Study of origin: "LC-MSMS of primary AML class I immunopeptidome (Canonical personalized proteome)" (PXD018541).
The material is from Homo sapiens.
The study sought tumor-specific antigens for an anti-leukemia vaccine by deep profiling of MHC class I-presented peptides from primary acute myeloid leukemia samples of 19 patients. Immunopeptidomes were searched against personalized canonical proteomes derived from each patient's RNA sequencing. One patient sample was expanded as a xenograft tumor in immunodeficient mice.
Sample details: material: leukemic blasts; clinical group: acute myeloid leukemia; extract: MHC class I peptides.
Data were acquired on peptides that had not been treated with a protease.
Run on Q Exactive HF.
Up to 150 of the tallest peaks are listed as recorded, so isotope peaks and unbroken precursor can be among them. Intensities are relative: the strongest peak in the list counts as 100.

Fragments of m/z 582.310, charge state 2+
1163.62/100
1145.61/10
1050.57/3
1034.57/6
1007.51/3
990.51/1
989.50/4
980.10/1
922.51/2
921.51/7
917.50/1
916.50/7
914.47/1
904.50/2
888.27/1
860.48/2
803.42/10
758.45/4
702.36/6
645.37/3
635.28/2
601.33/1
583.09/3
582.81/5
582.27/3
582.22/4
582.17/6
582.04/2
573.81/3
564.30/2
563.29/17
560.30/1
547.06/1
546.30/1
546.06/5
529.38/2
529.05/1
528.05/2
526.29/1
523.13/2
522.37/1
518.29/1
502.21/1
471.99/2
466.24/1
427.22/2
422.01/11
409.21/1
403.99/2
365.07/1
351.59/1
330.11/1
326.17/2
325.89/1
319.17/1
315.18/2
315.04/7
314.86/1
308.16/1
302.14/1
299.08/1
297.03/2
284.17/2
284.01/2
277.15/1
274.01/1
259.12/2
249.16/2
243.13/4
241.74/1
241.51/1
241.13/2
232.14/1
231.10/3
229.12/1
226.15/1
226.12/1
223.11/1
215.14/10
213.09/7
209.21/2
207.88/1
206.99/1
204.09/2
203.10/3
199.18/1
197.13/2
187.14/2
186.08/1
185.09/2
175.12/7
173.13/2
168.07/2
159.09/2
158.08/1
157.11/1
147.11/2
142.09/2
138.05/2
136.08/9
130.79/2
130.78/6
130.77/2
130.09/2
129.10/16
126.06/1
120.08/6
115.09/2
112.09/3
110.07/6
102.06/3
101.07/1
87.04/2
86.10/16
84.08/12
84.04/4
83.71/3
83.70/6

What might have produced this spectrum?
ETLTRPFSGR
Est. probability: 99%

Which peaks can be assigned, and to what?
84.04 [E-H2O immonium], 86.10 [L/I immonium], 102.06 [a1], 112.09 [R-NH3 immonium], 120.08 [F immonium], 157.11 [y1-H2O], 175.12 [y1], 203.10 [a2], 213.09 [b2-H2O], 231.10 [b2], 232.14 [y2], 302.14 [y3-NH3], 319.17 [y3], 326.17 [b3-H2O], 427.22 [b4-H2O], 466.24 [y4], 563.29 [y5], 564.30 [y5 iso1], 601.33 [b5], 702.36 [y6-NH3], 803.42 [y7-NH3], 914.47 [b8-H2O], 916.50 [y8-NH3], 917.50 [y8-NH3 iso1], 989.50 [b9], 990.51 [b9 iso1], 1034.57 [y9], 1163.62 [precursor]

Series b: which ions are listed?
b2, b5 and b9.